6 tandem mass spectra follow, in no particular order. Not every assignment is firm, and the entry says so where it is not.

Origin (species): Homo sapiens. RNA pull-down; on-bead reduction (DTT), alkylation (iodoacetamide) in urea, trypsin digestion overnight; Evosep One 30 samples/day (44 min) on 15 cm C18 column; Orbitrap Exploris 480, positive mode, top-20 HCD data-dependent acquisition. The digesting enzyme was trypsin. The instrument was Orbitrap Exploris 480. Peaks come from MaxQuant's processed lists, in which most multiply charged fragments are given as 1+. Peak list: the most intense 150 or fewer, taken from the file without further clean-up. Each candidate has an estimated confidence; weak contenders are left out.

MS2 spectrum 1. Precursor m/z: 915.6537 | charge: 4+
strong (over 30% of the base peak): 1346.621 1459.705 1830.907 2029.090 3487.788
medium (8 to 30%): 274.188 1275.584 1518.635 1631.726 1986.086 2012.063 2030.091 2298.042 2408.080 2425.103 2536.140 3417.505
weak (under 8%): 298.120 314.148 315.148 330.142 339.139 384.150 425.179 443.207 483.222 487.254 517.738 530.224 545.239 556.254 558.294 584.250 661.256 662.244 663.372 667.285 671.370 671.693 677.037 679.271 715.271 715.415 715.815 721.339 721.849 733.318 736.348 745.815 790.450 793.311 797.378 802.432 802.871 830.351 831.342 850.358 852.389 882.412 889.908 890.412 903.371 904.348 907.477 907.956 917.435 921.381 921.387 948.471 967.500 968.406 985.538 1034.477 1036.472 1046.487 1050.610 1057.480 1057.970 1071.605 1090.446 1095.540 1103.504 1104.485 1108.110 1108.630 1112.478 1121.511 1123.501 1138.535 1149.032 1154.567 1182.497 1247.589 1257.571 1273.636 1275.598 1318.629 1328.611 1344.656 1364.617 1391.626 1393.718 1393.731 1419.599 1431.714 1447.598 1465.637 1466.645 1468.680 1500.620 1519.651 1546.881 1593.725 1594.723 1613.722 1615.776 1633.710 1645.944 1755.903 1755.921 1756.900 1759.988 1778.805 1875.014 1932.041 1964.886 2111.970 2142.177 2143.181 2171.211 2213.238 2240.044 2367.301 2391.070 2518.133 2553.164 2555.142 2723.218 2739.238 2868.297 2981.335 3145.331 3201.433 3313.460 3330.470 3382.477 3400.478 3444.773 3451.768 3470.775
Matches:
- NQSQ[+0.9840]GYNQWQQGQFWGQKPWSQHYHQGYY, 0.70
- NQSQGYN[+0.9840]QWQQGQFWGQKPWSQHYHQGYY, 0.15
- N[+0.9840]QSQGYNQWQQGQFWGQKPWSQHYHQGYY, 0.10
Ions assigned (top candidate):
b3+ 330.142
y4+ 530.224
b6-H2O+ 661.256
b6-NH3+ 662.244
y5+ 667.285
b6+ 679.271
y11++ 733.318
b7+ 793.311
y12++ 797.378
y6+ 830.351
y13-H2O++ 852.389
y14++ 889.908
y14++ 13C 890.412
b8-H2O+ 903.371
b8-NH3+ 904.348
b8+ 921.381
y18++ 1149.032
y9+ 1182.497
y11+ 1465.637
y11+ 13C 1466.645
y12+ 1593.725
y12+ 13C 1594.723
y14+ 1778.805
y15+ 1964.886
y16+ 2111.970
y17+ 2240.044
y19-NH3+ 2408.080
y19+ 2425.103
y20-NH3+ 2536.140
y20+ 2553.164
y21+ 2739.238
y23+ 2981.335
y25+ 3201.433
y26-NH3+ 3313.460
y26+ 3330.470
y27-NH3+ 3400.478
y27+ 3417.505

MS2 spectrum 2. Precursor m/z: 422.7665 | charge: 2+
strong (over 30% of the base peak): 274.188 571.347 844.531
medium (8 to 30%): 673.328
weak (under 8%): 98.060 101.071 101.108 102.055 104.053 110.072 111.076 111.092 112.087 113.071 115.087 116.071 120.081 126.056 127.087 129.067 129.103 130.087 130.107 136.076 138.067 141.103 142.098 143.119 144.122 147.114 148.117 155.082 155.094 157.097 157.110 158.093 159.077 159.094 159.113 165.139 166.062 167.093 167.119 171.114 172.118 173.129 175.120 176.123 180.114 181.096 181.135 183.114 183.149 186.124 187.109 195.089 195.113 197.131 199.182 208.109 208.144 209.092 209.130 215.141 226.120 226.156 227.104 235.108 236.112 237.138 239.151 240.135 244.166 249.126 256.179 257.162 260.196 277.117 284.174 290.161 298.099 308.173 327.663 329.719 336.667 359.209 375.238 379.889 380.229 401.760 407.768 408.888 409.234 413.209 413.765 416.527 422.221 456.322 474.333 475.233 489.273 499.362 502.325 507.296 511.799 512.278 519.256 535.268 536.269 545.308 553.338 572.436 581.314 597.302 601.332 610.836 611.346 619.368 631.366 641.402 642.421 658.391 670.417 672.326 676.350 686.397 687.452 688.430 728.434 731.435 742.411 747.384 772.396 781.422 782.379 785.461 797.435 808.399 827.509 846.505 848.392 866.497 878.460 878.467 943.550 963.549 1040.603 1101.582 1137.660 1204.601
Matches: no reliable match

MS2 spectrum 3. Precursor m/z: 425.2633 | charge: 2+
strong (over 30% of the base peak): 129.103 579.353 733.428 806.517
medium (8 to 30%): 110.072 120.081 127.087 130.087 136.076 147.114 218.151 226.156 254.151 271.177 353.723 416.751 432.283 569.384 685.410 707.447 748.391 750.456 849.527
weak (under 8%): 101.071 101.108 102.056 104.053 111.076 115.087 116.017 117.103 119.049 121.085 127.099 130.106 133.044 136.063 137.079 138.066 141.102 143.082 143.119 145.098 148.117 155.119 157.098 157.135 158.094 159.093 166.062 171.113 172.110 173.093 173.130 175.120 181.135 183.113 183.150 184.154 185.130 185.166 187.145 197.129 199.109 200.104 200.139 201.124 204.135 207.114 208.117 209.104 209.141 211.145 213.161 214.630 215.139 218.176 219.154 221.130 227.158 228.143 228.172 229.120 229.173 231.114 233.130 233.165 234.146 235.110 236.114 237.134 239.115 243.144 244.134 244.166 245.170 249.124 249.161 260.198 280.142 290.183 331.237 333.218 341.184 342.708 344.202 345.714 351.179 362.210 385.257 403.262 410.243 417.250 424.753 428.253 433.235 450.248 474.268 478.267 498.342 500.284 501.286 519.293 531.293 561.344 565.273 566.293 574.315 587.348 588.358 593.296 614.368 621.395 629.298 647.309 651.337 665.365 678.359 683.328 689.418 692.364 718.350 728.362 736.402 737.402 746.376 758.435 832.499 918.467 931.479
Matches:
- VK[+43.0058]FTLAK, 0.80
- [+43.0058]-VKFTLAK, 0.05
Ions assigned (top candidate):
imm(K) 101.108
imm(F) 120.081
imm(F) 13C 121.085
y1-H2O+ 129.103
y1-NH3+ 130.087
y1-H2O+ 13C 130.106
y1+ 147.114
y1+ 13C 148.117
internal LA-CO 157.135
internal LA 185.130
internal TL-CO 187.145
internal TL-H2O 197.129
y2-H2O+ 200.139
y2-NH3+ 201.124
internal TL 215.139
y2+ 218.151
y2+ 13C 219.154
internal FT-CO 221.130
internal FT-H2O 231.114
internal FT 249.124
b2-NH3+ 254.151
b2+ 271.177
y5++ 290.183
y3+ 331.237
internal FTL-H2O 344.202
internal FTL 362.210
precursor-NH3++ 416.751
precursor-NH3++ 13C 417.250
y4+ 432.283
b4-H2O+ 501.286
b4+ 519.293
y5-H2O+ 561.344
y5+ 579.353
b5-H2O+ 614.368
b6-H2O+ 685.410
y6-NH3+ 733.428
y6+ 750.456
precursor+ 849.527

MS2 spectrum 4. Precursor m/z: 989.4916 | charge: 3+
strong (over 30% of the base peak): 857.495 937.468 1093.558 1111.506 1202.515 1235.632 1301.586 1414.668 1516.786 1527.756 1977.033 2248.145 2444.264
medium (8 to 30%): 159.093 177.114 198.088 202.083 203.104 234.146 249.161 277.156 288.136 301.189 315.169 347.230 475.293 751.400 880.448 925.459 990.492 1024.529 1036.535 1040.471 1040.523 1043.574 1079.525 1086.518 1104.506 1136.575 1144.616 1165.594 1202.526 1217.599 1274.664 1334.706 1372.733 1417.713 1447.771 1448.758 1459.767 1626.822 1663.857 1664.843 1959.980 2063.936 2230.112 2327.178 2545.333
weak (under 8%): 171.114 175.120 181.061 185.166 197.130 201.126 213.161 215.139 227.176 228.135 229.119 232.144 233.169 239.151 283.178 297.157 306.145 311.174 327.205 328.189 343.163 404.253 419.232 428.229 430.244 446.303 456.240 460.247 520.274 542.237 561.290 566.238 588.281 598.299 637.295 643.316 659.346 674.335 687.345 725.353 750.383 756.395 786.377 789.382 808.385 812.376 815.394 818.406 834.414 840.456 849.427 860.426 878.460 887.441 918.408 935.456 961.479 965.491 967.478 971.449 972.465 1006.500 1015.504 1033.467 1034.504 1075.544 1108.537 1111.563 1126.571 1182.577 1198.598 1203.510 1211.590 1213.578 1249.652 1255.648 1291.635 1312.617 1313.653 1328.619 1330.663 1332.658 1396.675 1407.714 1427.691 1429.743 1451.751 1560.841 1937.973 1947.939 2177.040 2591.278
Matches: unidentified

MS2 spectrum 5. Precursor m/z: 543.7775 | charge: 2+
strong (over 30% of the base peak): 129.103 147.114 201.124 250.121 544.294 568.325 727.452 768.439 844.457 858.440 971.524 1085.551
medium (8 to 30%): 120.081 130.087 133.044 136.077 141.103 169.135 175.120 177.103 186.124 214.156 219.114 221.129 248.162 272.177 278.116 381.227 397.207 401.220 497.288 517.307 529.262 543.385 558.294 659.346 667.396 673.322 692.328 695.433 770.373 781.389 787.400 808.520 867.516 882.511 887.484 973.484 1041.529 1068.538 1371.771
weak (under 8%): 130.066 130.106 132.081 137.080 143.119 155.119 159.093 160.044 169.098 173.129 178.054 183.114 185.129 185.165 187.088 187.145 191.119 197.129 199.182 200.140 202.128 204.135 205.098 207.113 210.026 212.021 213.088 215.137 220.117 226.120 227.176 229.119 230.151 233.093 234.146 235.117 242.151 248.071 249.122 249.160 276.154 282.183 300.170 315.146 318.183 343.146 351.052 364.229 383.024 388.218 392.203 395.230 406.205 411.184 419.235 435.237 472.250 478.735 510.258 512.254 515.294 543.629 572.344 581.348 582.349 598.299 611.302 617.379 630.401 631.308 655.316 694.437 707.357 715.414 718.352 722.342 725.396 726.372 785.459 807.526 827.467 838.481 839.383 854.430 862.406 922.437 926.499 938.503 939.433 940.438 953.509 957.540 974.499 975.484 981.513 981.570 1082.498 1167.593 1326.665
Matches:
- DLK[+57.0215]DYFTK, 0.75
Ions assigned:
imm(F) 120.081
y1-H2O+ 129.103
y1-NH3+ 130.087
y1-H2O+ 13C 130.106
imm(Y) 136.077
imm(Y) 13C 137.080
y1+ 147.114
a2+ 201.124
a2+ 13C 202.128
b2+ 229.119
y2-H2O+ 230.151
y2+ 248.162
y3+ 395.230
b3-NH3+ 397.207
b4+ 529.262
y4+ 558.294
y5-H2O+ 655.316
y5+ 673.322
b5+ 692.328
y6+ 858.440
b7-H2O+ 922.437
y7-H2O+ 953.509
y7+ 971.524

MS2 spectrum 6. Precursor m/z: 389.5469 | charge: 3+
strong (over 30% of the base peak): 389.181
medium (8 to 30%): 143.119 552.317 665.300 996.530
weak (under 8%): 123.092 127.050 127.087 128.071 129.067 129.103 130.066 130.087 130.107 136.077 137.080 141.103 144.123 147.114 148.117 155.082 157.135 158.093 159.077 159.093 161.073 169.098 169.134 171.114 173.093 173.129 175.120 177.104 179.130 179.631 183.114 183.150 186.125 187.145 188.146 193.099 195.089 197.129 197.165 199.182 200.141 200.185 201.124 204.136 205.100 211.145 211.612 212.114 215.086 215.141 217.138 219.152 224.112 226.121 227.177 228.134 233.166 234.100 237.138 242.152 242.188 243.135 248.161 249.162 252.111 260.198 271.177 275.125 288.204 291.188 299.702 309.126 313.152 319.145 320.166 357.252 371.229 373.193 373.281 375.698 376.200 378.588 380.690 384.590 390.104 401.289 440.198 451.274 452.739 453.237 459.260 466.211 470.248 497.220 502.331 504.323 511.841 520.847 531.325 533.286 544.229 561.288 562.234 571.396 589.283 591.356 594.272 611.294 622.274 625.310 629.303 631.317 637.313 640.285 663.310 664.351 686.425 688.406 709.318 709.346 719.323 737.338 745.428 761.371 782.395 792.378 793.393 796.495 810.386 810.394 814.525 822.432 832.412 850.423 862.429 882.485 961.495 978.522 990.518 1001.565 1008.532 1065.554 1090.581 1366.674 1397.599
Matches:
- [+57.0215]-LGGHGPSFPLK, 0.70
Ions assigned:
y1-H2O+ 129.103
y1-NH3+ 130.087
y1-H2O+ 13C 130.107
a1+ 143.119
a1+ 13C 144.123
y1+ 147.114
y1+ 13C 148.117
b1+ 171.114
y3++ 179.130
y3++ 13C 179.631
a2+ 200.141
b4++ 211.612
b4++ 13C 212.114
b2+ 228.134
y2-H2O+ 242.188
internal GGH 252.111
y2+ 260.198
y3+ 357.252
y4+ 504.323
y5+ 591.356
y6+ 688.406
y7+ 745.428
a8+ 782.395
b8-H2O+ 792.378
b8+ 810.394
y8+ 882.485
y10-H2O+ 978.522
y10+ 996.530